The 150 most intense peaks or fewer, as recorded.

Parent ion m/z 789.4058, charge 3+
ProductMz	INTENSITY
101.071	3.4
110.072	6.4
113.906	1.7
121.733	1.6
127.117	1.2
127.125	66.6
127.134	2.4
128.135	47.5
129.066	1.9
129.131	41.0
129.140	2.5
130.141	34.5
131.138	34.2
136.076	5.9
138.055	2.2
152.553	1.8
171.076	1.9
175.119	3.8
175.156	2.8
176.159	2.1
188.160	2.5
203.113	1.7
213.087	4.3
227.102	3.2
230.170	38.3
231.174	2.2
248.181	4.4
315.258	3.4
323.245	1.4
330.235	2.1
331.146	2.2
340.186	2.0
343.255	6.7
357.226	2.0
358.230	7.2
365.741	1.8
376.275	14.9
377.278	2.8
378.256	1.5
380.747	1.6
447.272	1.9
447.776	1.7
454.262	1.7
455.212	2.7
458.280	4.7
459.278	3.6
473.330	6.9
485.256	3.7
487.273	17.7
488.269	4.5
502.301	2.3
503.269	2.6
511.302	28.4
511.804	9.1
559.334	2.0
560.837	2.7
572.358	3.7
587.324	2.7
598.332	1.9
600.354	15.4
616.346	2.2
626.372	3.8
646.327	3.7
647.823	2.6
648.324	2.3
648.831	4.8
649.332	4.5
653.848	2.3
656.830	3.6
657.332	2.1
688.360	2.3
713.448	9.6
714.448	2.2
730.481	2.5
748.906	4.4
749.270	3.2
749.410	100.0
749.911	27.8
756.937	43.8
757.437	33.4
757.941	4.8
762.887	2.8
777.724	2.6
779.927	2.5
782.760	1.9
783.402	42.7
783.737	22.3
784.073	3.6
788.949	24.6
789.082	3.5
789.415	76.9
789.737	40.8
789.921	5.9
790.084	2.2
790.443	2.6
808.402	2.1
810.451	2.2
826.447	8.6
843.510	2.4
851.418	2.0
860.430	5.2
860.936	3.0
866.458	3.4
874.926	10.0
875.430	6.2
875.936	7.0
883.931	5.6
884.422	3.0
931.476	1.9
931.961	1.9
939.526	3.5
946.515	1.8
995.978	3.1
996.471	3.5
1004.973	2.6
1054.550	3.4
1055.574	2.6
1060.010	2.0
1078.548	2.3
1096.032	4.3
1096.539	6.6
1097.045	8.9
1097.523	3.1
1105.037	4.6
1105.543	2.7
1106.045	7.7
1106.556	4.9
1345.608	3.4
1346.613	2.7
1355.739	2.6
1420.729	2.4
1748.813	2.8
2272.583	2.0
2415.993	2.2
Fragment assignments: none made
Possible peptides: unidentified

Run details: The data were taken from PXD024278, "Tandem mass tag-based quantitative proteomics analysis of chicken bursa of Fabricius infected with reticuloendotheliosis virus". The origin of the sample is Gallus gallus. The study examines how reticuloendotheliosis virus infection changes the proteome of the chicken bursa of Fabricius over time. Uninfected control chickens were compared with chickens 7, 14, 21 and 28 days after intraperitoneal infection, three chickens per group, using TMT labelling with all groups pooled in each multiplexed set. Conditions of this sample: strain: specific-pathogen-free chicken; material: bursa of Fabricius; fraction: 5. Proteins were proteolysed with trypsin. Mass spectrometer Q Exactive Plus, fragmentation HCD.